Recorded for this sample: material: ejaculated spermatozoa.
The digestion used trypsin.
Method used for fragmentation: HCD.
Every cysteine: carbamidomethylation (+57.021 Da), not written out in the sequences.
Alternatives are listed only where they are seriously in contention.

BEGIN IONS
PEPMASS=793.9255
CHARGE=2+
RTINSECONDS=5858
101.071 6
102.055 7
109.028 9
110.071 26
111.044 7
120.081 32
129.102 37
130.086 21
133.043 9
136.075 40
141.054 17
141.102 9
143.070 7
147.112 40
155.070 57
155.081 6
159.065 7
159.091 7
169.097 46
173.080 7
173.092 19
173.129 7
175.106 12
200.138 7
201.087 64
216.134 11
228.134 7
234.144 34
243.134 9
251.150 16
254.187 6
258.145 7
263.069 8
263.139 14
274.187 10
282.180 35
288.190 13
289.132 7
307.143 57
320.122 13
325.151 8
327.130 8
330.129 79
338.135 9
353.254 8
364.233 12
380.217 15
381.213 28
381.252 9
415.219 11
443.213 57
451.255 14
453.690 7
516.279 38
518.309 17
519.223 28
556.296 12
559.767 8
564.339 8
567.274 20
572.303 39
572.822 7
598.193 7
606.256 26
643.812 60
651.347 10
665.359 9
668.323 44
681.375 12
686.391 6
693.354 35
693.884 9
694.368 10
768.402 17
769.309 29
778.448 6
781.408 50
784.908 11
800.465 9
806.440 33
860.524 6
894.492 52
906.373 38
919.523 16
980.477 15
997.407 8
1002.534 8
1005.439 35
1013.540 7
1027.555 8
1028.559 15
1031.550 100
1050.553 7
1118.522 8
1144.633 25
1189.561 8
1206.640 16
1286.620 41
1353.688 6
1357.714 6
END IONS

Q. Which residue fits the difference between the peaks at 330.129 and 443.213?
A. The difference is 113.084, which corresponds to leucine or isoleucine (L/I), residue mass 113.084.

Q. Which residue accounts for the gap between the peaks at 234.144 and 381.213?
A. The peaks are 147.069 apart, matching phenylalanine (F) with residue mass 147.068.

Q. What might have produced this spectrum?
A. AEELIHLITGEFSK
Probability: 0.99
Runners-up: none found

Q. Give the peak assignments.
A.
| m/z | ion |
|---|---|
| 102.06 | immonium E |
| 110.07 | immonium H |
| 120.08 | immonium F |
| 129.10 | y1-H2O |
| 130.09 | y1-NH3 |
| 147.11 | y1 |
| 173.09 | a2 |
| 201.09 | b2 |
| 216.13 | y2-H2O |
| 234.14 | y2 |
| 243.13 | internal EL |
| 251.15 | internal IH |
| 330.13 | b3 |
| 364.23 | internal LIH |
| 381.21 | y3 |
| 415.22 | a4 |
| 443.21 | b4 |
| 451.26 | b8-H2O^2 |
| 516.28 | y9^2 |
| 556.30 | b5 |
| 567.27 | y5 |
| 572.82 | y10^2 |
| 665.36 | a6 |
| 668.32 | y6 |
| 693.35 | b6 |
| 693.88 | y12^2 |
| 778.45 | a7 |
| 781.41 | y7 |
| 806.44 | b7 |
| 894.49 | y8 |
| 919.52 | b8 |
| 1013.54 | y9-H2O |
| 1031.55 | y9 |
| 1144.63 | y10 |
| 1206.64 | b11 |

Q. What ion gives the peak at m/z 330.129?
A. m/z 330.129, ion b3, the first 3 residues (AEE), charge 1+.

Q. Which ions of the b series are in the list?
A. b2, b3, b4, b5, b6, b7, b8 and b11.